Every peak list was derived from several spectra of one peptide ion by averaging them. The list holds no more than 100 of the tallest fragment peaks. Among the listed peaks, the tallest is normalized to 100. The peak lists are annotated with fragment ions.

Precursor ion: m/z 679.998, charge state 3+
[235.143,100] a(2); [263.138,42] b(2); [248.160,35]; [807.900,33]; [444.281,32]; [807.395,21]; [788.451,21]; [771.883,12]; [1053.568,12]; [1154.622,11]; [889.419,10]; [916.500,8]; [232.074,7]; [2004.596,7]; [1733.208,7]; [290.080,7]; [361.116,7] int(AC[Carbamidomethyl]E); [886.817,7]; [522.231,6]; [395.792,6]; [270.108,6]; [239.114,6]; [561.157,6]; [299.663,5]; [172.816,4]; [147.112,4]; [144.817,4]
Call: VYAC[Carbamidomethyl]EVTHQGLSSPVTK[Hex] (weak, 60%)

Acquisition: Fragmented using HCD.